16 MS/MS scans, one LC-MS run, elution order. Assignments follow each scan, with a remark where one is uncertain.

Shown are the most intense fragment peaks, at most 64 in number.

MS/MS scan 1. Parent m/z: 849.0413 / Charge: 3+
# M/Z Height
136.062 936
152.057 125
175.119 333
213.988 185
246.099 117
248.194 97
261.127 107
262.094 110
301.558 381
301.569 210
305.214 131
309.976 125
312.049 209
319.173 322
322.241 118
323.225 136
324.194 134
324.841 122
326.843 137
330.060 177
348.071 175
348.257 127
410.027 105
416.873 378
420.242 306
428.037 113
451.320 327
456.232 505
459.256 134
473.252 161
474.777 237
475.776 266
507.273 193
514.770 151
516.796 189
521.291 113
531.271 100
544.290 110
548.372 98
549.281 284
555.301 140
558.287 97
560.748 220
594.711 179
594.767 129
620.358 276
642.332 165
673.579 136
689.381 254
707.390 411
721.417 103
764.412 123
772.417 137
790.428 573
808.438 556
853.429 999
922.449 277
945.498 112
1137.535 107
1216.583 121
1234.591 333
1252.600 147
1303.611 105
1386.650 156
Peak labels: 175.119 y1 +R, 319.173 y3 +GS, 456.232 y4 +H, 555.301 y5 +V, 642.332 y6 +S, 853.429 y8 +PN, 420.242 b1 +[+304.2071]-D, 507.273 b2 +S, 620.358 b3 +L, 707.390 b4 +S, 808.438 b5 +T, 945.498 b6 +H, 473.252 b6^2, 922.449 y9-H3PO4, 1137.535 y11-H3PO4, 1234.591 y12-H3PO4, 689.381 b4-H2O, 790.428 b5-H2O, 514.770 b7-H3PO4^2, 558.287 b8-H3PO4^2, 305.214 cleaved tag
Candidate: [+304.2071]-DSLSTHT[+79.9663]SPSQS[+79.9663]PNSVHGSR, 85% / [+304.2071]-DSLSTHTS[+79.9663]PSQS[+79.9663]PNSVHGSR, 15%
The peaks do not settle the modification site.
Formula: C91[13C]7H160N30[15N]2O43P2

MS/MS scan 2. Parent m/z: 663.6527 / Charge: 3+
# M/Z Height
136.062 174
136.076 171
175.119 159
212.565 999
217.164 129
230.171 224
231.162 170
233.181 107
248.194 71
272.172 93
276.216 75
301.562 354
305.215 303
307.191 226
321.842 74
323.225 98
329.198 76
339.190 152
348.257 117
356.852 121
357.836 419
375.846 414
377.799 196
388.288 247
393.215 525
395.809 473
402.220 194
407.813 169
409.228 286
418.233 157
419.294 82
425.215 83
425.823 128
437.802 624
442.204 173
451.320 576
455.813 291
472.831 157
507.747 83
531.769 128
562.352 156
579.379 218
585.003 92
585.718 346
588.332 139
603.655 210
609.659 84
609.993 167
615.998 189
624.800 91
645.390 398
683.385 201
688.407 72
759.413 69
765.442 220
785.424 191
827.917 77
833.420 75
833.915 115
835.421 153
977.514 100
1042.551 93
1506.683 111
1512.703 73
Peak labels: 451.320 y1 +K[+304.2071], 579.379 y2 +Q, 765.442 y4 +GE, 1042.551 y6 +YN, 231.162 b1^2 +[+304.2071]-R, 562.352 y2-NH3, 339.190 b3-H3PO4^2, 425.215 b5-H3PO4^2, 136.076 imm(Y), 305.215 cleaved tag
Candidate: [+304.2071]-RM[+15.9949]S[+79.9663]GDYNGEQK[+304.2071], 90%
Formula: C67[13C]14H132N19[15N]4O30PS

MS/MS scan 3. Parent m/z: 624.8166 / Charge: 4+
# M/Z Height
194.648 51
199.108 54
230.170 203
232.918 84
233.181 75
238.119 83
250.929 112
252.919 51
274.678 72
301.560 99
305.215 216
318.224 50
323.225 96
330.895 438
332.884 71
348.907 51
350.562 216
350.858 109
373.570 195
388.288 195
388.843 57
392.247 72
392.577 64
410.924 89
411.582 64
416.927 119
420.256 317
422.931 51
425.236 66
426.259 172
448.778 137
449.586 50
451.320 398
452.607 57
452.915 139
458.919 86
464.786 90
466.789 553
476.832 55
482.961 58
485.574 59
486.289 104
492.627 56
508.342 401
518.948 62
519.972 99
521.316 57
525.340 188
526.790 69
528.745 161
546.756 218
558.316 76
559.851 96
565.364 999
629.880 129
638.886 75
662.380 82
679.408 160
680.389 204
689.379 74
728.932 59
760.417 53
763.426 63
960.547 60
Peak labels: 451.320 y1 +K[+304.2071], 508.342 y2 +G, 565.364 y3 +G, 679.408 y4 +N, 392.247 b1 +[+304.2071]-S, 274.678 b2^2 +R, 662.380 y4-NH3, 960.547 y7-CH4SO, 525.340 b4-H3PO4^2, 305.215 cleaved tag
Candidate: [+304.2071]-SRK[+304.2071]S[+79.9663]SGT[+79.9663]PTM[+15.9949]NGGK[+304.2071], 60% / [+304.2071]-SRK[+304.2071]S[+79.9663]S[+79.9663]GTPTM[+15.9949]NGGK[+304.2071], 15% / [+304.2071]-SRK[+304.2071]S[+79.9663]SGTPT[+79.9663]M[+15.9949]NGGK[+304.2071], 5% / [+304.2071]-SRK[+304.2071]SS[+79.9663]GT[+79.9663]PTM[+15.9949]NGGK[+304.2071], 5%
The peaks do not settle the modification site.

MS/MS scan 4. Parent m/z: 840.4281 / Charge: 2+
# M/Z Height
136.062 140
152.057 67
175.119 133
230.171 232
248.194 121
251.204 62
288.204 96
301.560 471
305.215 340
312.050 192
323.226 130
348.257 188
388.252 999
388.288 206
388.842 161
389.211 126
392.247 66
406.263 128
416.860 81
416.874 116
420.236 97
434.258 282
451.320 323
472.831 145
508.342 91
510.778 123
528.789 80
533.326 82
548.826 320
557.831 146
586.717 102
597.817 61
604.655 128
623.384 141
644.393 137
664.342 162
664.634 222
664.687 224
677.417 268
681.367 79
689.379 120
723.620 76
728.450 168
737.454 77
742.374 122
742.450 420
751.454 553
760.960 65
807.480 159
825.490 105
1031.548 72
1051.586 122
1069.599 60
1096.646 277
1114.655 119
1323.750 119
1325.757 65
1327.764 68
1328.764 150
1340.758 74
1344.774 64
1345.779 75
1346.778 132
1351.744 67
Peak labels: 451.320 y1 +K[+304.2071], 508.342 y2 +G, 434.258 b1 +[+304.2071]-E, 533.326 b2 +V, 689.379 b4-H3PO4, 406.263 a1, 305.215 cleaved tag
Candidate: [+304.2071]-EVSS[+79.9663]PGGSSGK[+304.2071], 45% / [+304.2071]-EVS[+79.9663]SPGGSSGK[+304.2071], 30% / [+304.2071]-EVSSPGGS[+79.9663]SGK[+304.2071], 5% / [+304.2071]-EVSSPGGSS[+79.9663]GK[+304.2071], 5%
The peaks do not settle the modification site.

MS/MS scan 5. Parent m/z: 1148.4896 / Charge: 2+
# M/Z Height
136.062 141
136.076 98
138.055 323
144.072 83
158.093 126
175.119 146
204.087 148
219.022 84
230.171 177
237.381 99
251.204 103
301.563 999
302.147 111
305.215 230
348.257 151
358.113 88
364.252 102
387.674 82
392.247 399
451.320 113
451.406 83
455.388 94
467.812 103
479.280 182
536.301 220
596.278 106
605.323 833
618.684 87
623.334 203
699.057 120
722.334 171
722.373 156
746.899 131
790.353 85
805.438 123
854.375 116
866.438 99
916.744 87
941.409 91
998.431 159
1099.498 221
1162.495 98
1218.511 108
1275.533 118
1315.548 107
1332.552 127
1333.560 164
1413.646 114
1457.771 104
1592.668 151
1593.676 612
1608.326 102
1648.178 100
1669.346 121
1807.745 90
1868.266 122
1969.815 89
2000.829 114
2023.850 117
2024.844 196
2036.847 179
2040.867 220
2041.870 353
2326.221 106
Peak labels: nothing assigned
Candidate: no peptide assigned

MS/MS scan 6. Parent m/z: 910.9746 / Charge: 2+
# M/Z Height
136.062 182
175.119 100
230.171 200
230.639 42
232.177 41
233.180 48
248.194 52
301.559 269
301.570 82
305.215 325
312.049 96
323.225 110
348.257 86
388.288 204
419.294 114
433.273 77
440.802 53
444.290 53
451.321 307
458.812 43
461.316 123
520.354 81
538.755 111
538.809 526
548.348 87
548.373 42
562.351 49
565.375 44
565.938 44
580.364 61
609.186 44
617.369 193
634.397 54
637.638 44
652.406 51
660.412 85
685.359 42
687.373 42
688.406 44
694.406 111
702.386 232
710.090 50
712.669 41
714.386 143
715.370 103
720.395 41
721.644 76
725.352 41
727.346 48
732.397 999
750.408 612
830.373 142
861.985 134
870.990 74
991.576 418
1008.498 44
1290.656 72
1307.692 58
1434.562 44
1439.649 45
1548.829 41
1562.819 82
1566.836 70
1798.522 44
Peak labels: 451.321 y1 +K[+304.2071], 580.364 y2 +E, 694.406 y3 +N, 991.576 y6 +PSL, 461.316 b1 +[+304.2071]-R, 548.348 b2 +S, 830.373 b4 +S[+79.9663]D, 562.351 y2-H2O, 617.369 b3-H3PO4, 732.397 b4-H3PO4, 520.354 a2, 861.985 p-H3PO4^2, 305.215 cleaved tag
Candidate: [+304.2071]-RSS[+79.9663]DPSLNEK[+304.2071], 95%
Formula: C61[13C]14H128N17[15N]4O28P

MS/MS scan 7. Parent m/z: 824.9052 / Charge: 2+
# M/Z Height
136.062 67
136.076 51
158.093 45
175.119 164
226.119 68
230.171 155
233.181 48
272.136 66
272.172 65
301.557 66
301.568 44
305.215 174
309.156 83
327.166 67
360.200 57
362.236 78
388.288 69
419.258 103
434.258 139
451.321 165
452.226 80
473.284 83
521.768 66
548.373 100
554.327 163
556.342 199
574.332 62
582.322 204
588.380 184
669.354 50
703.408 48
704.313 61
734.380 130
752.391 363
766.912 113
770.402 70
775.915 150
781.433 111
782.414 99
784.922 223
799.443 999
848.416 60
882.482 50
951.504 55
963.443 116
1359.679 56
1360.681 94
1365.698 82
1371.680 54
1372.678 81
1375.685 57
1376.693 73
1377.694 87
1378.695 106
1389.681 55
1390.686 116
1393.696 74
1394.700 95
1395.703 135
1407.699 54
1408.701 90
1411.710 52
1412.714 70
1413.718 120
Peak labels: 175.119 y1 +R, 360.200 y3 +AN, 473.284 y4 +L, 574.332 y5 +T, 799.443 y7 +PQ, 362.236 b1 +[+304.2071]-G, 419.258 b2 +G, 582.322 b3 +Y, 669.354 b4 +S, 158.093 y1-NH3, 272.136 y2-NH3, 781.433 y7-H2O, 782.414 y7-NH3, 882.482 y8-H3PO4, 752.391 b5-H3PO4, 554.327 a3, 775.915 p-H3PO4^2, 226.119 int PQ, 309.156 int PQT-H2O, 327.166 int PQT, 136.076 imm(Y), 305.215 cleaved tag
Candidate: [+304.2071]-GGYST[+79.9663]PQTLANR, 99%
Formula: C61[13C]7H111N18[15N]2O25P

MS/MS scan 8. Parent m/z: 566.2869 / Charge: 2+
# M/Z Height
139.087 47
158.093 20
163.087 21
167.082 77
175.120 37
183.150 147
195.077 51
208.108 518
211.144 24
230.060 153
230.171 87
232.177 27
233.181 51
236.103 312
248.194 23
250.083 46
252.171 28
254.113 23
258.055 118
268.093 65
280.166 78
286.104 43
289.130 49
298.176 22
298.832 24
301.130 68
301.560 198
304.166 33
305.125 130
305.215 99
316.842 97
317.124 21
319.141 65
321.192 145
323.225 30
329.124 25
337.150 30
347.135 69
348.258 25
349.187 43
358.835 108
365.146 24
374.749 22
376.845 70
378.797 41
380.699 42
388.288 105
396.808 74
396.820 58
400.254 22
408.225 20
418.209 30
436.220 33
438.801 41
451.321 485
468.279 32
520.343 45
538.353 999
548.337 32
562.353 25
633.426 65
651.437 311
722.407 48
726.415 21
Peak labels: 451.321 y1 +K[+304.2071], 538.353 y2 +S, 651.437 y3 +L, 374.749 y4^2 +P, 520.343 y2-H2O, 633.426 y3-H2O, 286.104 b3-H3PO4, 280.166 int PLS-H2O, 298.176 int PLS, 305.215 cleaved tag
Candidate: [+42.0106]-SSS[+79.9663]PLSK[+304.2071], 40% / [+42.0106]-SS[+79.9663]SPLSK[+304.2071], 15%
The peaks do not settle the modification site.

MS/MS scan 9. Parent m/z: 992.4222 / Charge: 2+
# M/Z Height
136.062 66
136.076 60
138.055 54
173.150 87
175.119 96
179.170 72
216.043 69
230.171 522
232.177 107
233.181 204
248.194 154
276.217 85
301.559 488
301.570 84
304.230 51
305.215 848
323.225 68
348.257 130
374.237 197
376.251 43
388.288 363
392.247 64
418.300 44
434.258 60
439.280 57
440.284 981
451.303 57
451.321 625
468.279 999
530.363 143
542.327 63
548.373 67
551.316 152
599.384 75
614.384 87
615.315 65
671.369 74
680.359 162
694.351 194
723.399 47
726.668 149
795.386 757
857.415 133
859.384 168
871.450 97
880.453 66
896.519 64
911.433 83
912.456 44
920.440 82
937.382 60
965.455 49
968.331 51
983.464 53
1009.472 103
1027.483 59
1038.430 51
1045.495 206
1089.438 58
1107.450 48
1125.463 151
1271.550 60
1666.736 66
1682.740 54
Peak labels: 451.321 y1 +K[+304.2071], 694.351 y2 +Y[+79.9663], 857.415 y3 +Y, 1038.430 y4 +T[+79.9663], 1125.463 y5 +S, 468.279 b1 +[+304.2071]-Y, 615.315 b2 +M[+15.9949], 859.384 b4 +ED, 1027.483 y5-H3PO4, 1107.450 y5-H2O, 1271.550 y7-H3PO4, 551.316 b2-CH4SO, 680.359 b3-CH4SO, 795.386 b4-CH4SO, 440.284 a1, 136.076 imm(Y), 216.043 imm(Y(ph)), 305.215 cleaved tag
Candidate: [+304.2071]-YM[+15.9949]EDST[+79.9663]YY[+79.9663]K[+304.2071], 70% / [+304.2071]-YM[+15.9949]EDS[+79.9663]TYY[+79.9663]K[+304.2071], 20% / [+304.2071]-YM[+15.9949]EDST[+79.9663]Y[+79.9663]YK[+304.2071], 5%
The peaks do not settle the modification site.

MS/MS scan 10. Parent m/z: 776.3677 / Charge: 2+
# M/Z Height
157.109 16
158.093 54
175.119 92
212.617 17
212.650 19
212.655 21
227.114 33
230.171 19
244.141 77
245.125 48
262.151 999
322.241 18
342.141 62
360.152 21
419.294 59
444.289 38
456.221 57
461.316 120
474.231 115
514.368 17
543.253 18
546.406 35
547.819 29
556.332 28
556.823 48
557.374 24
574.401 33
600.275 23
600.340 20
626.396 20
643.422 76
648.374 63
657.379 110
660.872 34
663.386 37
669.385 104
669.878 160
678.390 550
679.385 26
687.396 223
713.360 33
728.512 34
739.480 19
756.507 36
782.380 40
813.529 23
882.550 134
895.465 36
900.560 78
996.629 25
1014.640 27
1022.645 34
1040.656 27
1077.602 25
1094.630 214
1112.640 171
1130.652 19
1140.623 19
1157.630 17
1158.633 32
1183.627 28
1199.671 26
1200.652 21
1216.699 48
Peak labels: 175.119 y1 +R, 262.151 y2 +S, 474.231 y4 +PD, 461.316 b1 +[+304.2071]-R, 574.401 b2 +L, 157.109 y1-H2O, 158.093 y1-NH3, 244.141 y2-H2O, 245.125 y2-NH3, 360.152 y3-NH3, 456.221 y4-H2O, 543.253 y5-H3PO4, 600.275 y6-H3PO4, 713.360 y7-H3PO4, 557.374 b2-NH3, 643.422 b3-H3PO4, 756.507 b4-H3PO4, 813.529 b5-H3PO4, 546.406 a2
Candidate: [+304.2071]-RLS[+79.9663]LGS[+79.9663]PDSR, 95%
Formula: C52[13C]7H105N17[15N]2O25P2

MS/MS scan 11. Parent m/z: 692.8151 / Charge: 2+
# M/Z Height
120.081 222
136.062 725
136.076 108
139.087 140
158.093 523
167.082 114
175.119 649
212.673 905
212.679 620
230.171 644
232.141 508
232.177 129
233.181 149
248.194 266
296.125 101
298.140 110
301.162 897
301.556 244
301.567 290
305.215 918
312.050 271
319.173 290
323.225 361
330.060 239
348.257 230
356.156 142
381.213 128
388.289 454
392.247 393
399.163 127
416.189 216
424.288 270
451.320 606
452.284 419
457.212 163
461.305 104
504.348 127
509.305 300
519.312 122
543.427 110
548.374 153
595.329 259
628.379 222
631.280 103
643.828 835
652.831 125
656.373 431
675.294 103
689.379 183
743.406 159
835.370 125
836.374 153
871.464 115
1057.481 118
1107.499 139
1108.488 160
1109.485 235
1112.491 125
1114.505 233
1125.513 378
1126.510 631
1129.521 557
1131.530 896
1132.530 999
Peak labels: 175.119 y1 +R, 232.141 y2 +G, 452.284 b1 +[+304.2071]-F, 509.305 b2 +G, 656.373 b3 +F, 743.406 b4 +S, 871.464 b5 +Q, 158.093 y1-NH3, 301.162 y3-H3PO4, 416.189 y4-H3PO4, 631.280 y6-H3PO4, 835.370 y8-H3PO4, 424.288 a1, 628.379 a3, 643.828 p-H3PO4^2, 120.081 imm(F), 305.215 cleaved tag
Candidate: [+304.2071]-FGFSQDS[+79.9663]GR, 99%
Formula: C51[13C]7H87N14[15N]2O21P

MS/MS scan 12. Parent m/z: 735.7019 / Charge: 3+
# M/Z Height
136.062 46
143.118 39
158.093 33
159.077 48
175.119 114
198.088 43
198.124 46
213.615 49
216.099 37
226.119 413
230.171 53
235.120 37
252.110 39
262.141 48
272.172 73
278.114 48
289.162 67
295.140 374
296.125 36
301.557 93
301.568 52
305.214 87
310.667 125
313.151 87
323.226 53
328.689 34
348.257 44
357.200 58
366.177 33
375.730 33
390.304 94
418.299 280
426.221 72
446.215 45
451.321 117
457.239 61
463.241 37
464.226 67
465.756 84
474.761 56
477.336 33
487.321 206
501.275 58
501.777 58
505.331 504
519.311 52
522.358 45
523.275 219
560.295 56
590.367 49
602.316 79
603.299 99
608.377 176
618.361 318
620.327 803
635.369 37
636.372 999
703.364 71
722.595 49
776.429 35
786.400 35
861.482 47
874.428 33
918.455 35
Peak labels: 175.119 y1 +R, 289.162 y2 +N, 426.221 y3 +H, 213.615 y3^2, 523.275 y4 +P, 262.141 y4^2, 620.327 y5 +P, 310.667 y5^2, 418.299 b1 +[+304.2071]-L, 505.331 b2 +S, 636.372 b3 +M, 861.482 b5 +PQ, 158.093 y1-NH3, 603.299 y5-NH3, 703.364 y6-H3PO4, 918.455 y8-H3PO4, 487.321 b2-H2O, 618.361 b3-H2O, 390.304 a1, 477.336 a2, 608.377 a3, 159.077 int SA, 198.088 int QS-H2O, 198.124 int PQ-CO, 216.099 int QS, 226.119 int PQ, 235.120 int PH, 252.110 int HN, 295.140 int PQS-H2O, 313.151 int PQS, 446.215 int PPHN, 305.214 cleaved tag
Candidate: [+304.2071]-LSMPQSAAVNTT[+79.9663]PPHNR, 95%
Formula: C84[13C]7H151N26[15N]2O31PS

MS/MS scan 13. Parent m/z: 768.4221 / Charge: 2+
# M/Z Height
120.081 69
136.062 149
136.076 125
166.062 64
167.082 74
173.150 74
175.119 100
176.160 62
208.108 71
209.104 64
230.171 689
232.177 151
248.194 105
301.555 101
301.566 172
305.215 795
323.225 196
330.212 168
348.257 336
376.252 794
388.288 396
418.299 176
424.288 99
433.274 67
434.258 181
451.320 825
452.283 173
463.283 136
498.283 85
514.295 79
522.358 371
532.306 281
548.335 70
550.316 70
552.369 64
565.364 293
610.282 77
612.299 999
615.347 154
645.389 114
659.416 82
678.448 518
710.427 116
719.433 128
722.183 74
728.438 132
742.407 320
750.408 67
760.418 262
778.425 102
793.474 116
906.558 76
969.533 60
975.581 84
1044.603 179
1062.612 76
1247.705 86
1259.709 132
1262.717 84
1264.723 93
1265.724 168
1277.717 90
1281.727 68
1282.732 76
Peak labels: 451.320 y1 +K[+304.2071], 565.364 y2 +N, 678.448 y3 +L, 793.474 y4 +D, 906.558 y5 +L, 376.252 b1 +[+304.2071]-A, 463.283 b2 +S, 548.335 y2-NH3, 975.581 y6-H3PO4, 1062.612 y7-H3PO4, 532.306 b3-H3PO4, 645.389 b4-H3PO4, 760.418 b5-H3PO4, 348.257 a1, 719.433 p-H3PO4^2, 305.215 cleaved tag
Candidate: [+304.2071]-ASS[+79.9663]LDLNK[+304.2071], 99%
Formula: C51[13C]14H113N12[15N]4O23P

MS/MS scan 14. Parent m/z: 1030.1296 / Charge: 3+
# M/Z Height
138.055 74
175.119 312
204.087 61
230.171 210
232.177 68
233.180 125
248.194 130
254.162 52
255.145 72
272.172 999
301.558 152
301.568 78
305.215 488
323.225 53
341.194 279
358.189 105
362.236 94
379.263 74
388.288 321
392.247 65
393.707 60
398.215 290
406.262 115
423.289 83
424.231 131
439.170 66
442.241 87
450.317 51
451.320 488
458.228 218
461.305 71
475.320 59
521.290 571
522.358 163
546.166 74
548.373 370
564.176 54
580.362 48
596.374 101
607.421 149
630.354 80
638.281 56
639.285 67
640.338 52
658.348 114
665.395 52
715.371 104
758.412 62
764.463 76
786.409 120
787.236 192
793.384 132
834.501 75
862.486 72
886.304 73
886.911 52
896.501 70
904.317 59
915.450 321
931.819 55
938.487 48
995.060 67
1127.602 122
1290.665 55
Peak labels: nothing assigned
Candidate: none found

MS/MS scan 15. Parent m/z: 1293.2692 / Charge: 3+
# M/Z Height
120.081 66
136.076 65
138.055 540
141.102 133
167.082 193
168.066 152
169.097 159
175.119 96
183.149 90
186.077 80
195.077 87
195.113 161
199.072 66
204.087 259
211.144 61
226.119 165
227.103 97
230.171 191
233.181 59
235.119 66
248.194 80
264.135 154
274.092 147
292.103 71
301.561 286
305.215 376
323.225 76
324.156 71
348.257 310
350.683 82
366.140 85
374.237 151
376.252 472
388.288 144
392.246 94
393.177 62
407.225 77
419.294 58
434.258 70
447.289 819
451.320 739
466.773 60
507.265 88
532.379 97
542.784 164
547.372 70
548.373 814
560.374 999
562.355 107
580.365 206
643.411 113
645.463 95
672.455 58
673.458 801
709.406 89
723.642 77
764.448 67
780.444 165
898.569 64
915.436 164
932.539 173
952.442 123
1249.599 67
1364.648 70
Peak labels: nothing assigned
Candidate: unknown

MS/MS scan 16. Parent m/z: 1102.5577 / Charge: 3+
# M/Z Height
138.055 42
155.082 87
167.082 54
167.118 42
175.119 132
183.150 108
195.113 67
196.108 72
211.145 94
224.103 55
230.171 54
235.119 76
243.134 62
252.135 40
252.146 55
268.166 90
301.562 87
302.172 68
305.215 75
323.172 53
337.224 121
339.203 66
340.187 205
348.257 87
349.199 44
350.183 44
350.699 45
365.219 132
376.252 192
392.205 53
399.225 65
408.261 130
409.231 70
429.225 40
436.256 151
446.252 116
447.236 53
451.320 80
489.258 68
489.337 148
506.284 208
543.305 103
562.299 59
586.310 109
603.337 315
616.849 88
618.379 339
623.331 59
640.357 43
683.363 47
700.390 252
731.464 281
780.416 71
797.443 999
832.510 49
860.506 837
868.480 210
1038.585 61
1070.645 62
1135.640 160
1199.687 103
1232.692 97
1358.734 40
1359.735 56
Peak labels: 175.119 y1 +R, 409.231 y3 +PH, 506.284 y4 +P, 603.337 y5 +P, 302.172 y5^2, 700.390 y6 +P, 350.699 y6^2, 797.443 y7 +P, 399.225 y7^2, 868.480 y8 +A, 1038.585 y10 +GL, 1135.640 y11 +P, 1232.692 y12 +P, 616.849 y12^2, 376.252 b1 +[+304.2071]-A, 489.337 b2 +L, 618.379 b3 +E, 731.464 b4 +L, 860.506 b5 +E, 1070.645 b7 +PL, 1199.687 b8 +E, 392.205 y3-NH3, 489.258 y4-NH3, 586.310 y5-NH3, 683.363 y6-NH3, 780.416 y7-NH3, 1358.734 y14-H3PO4, 348.257 a1, 832.510 a5, 155.082 int PG, 167.118 int PP-CO, 183.150 int PL-CO, 195.113 int PP, 211.145 int PL, 235.119 int PH, 243.134 int LE, 252.135 int PPG, 268.166 int PGL, 339.203 int PGLA, 340.187 int LEP, 365.219 int PPGL, 429.225 int PPPH, 436.256 int PPGLA, 623.331 int PPPPPH, 305.215 cleaved tag, 1359.735 y14-H3PO4 13C
Candidate: [+304.2071]-ALELEPLELEGS[+79.9663]LAGS[+79.9663]PPGLAPPPPPHR, 99%
Formula: C137[13C]7H232N34[15N]2O48P2

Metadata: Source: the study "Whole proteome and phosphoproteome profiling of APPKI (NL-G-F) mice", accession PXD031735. The specimen is from Mus musculus. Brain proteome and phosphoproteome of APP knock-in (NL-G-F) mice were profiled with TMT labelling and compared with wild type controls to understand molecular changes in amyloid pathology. Recorded for this sample: material: brain. The protein sample was treated with trypsin for digestion. Run on Q Exactive HF, fragmented with HCD.